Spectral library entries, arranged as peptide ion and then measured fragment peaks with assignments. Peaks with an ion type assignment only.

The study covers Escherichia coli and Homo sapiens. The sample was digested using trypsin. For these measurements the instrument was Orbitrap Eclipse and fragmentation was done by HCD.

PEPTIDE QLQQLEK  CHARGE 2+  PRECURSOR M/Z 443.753
[129.102, 100] y1-H2O
[86.096, 49] imm. L/I
[84.081, 45] imm. K-NH3
[147.113, 38] y1
[130.086, 26] y1-NH3
[389.240, 15] y3
[242.150, 12] b2
[258.145, 12] y2-H2O
[276.156, 10] y2
[84.044, 9] imm. E-H2O
[517.299, 9] y4
[102.055, 7] imm. E
[101.071, 7] a1
Posterior probability: 0.85

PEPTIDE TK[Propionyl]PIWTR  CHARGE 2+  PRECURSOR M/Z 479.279
[672.382, 100] y5
[286.176, 15] b2
[86.096, 12] imm. L/I
[462.246, 7] y3
[175.119, 7] y1
[336.695, 6] y5 2+
[183.149, 5] int(PI-CO)
[445.219, 4] y3-NH3
[575.330, 3] y4
[211.144, 3] int(PI)
[655.358, 3] y5-NH3
[159.091, 2] imm. W
[397.223, 2] int(PIW)
[428.756, 2] y6 2+
[276.167, 2] y2
Posterior probability: 0.90